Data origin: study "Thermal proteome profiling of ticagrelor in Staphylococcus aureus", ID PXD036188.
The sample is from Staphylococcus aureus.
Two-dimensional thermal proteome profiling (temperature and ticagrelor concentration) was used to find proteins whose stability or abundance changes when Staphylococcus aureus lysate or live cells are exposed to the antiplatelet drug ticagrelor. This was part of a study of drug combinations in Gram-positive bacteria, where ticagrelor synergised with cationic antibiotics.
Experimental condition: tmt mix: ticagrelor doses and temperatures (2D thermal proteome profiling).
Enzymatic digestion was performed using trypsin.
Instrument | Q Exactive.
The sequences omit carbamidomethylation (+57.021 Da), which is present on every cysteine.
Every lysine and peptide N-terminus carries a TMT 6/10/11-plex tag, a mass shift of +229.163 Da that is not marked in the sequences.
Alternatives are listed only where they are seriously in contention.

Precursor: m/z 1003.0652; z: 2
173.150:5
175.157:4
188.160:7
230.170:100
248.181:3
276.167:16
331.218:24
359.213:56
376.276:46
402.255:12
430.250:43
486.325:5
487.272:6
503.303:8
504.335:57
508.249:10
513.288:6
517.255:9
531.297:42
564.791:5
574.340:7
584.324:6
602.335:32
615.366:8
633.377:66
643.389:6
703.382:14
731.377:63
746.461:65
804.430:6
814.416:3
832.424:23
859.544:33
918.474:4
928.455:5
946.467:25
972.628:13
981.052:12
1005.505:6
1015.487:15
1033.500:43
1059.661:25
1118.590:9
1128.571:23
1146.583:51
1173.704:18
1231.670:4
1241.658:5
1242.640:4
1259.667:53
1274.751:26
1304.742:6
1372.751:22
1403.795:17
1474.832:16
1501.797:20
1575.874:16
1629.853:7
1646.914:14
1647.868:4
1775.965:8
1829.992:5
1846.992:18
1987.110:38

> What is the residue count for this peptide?
A total of 14 residues.

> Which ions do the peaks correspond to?
- y1 +K, 376.276
- y2 +Q, 504.335
- y3 +E, 633.377
- y4 +I, 746.461
- y5 +I, 859.544
- y6 +L, 972.628
- y7 +S, 1059.661
- y8 +N, 1173.704
- y9 +T, 1274.751
- y10 +E, 1403.795
- y11 +A, 1474.832
- y12 +T, 1575.874
- y13 +A, 1646.914
- b1 +E, 359.213
- b2 +A, 430.250
- b3 +T, 531.297
- b4 +A, 602.335
- b5 +E, 731.377
- b6 +T, 832.424
- b7 +N, 946.467
- b8 +S, 1033.500
- b9 +L, 1146.583
- b10 +I, 1259.667
- b11 +I, 1372.751
- b12 +E, 1501.797
- b13 +Q, 1629.853
- y2-H2O, 486.325
- y3-H2O, 615.366
- b3-H2O, 513.288
- b4-H2O, 584.324
- b6-H2O, 814.416
- b7-H2O, 928.455
- b8-H2O, 1015.487
- b9-H2O, 1128.571
- b10-H2O, 1241.658
- b10-NH3, 1242.640
- a1, 331.218
- a2, 402.255
- a3, 503.303
- a4, 574.340
- a5, 703.382
- a6, 804.430
- a7, 918.474
- a8, 1005.505
- a9, 1118.590
- a10, 1231.670
- cleaved tag, 230.170

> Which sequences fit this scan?
EATAETNSLIIEQK, secure, 99%

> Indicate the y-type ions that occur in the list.
y1, y2, y3, y4, y5, y6, y7, y8, y9, y10, y11, y12 and y13.

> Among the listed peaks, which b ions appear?
b1, b2, b3, b4, b5, b6, b7, b8, b9, b10, b11, b12 and b13.

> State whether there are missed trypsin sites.
No missed sites.